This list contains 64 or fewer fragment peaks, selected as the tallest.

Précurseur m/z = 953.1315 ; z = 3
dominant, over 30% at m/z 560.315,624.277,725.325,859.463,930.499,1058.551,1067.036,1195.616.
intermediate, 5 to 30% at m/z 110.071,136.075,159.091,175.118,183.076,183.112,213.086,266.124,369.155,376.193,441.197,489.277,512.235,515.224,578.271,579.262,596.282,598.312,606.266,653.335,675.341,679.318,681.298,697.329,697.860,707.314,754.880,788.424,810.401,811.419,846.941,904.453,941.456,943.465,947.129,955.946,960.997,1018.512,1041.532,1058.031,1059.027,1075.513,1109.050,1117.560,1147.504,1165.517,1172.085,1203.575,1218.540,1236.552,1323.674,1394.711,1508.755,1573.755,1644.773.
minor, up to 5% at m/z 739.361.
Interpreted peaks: 175.118 = y1 +R | 376.193 = y3 +NS | 489.277 = y4 +L | 560.315 = y5 +A | 675.341 = y6 +D | 788.424 = y7 +L | 859.463 = y8 +A | 930.499 = y9 +A | 1058.551 = y10 +Q | 1195.616 = y11 +H | 598.312 = y11++ | 1323.674 = y12 +Q | 1394.711 = y13 +A | 697.860 = y13++ | 1508.755 = y14 +N | 754.880 = y14++ | 811.419 = y15++ +I | 846.941 = y16++ +A | 904.453 = y17++ +D | 960.997 = y18++ +L | 1018.512 = y19++ +D | 1067.036 = y20++ +P | 1117.560 = y21++ +T | 624.277 = b5 | 725.325 = b6 +T | 1165.517 = b10 | 1236.552 = b11 +A | 1041.532 = y10-NH3 | 653.335 = y12-H2O++ | 1058.031 = y20-H2O++ | 1109.050 = y21-NH3++ | 606.266 = b5-H2O | 707.314 = b6-H2O | 1147.504 = b10-H2O | 1218.540 = b11-H2O | 1644.773 = b15-H2O | 596.282 = a5 | 697.329 = a6 | 947.129 = p-H2O+++ | 213.086 = internal PD | 266.124 = internal QH | 441.197 = internal PDLD | 512.235 = internal PDLDA | 110.071 = imm H | 159.091 = imm W
Top hit: TGWEKTPDLDAINAQHQAALDALNSR + a sodium ion in place of a proton (+21.982 Da) (site open)
Reliability: 90%
Neutral mass: 2856.373 Da

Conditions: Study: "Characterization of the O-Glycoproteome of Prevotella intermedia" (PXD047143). The sample was sourced from Prevotella intermedia ATCC 25611 = DSM 20706. Sample details: strain: ATCC 25611. Enzyme: trypsin. Instrument of acquisition: Orbitrap Fusion Lumos.